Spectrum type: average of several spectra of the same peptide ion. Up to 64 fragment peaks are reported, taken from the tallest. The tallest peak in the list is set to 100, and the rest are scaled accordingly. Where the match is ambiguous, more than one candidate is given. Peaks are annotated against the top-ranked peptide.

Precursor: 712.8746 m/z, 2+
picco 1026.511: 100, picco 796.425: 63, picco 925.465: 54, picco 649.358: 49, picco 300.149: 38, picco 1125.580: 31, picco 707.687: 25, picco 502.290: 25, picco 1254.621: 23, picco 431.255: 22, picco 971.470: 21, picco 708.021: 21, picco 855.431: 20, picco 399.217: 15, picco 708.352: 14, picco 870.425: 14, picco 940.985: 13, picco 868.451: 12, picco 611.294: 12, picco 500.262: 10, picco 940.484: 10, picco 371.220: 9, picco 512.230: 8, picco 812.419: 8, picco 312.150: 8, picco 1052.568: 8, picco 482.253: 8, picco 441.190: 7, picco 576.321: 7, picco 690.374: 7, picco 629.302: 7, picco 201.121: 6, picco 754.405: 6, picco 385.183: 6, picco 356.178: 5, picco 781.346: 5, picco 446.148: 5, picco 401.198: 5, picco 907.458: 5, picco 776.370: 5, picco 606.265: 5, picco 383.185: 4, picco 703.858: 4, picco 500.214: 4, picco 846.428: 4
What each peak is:
| m/z | ion |
|---|---|
| 1026.511 | y9 |
| 796.425 | y7 |
| 925.465 | y8 |
| 649.358 | y6 |
| 300.149 | b3 |
| 1125.580 | y10 |
| 502.290 | y5 |
| 1254.621 | y11 |
| 431.255 | y4 |
| 399.217 | b4 |
| 611.294 | b6-H2O |
| 500.262 | b5 |
| 371.220 | a4 |
| 482.253 | b5-H2O |
| 629.302 | b6 |
| 201.121 | internal-VT |
| 907.458 | y8-H2O |
| 776.370 | b7 |
| 703.858 | precursor-H2O²⁺ |
Ranking:
- AVEVTEFFAGQVK 0.99
Matched intensity: 66%; Order not fixed by the main ion series: A1-V2, G10-K13

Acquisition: The sample was obtained from Zea mays. Tandem mass spectra were obtained by CID.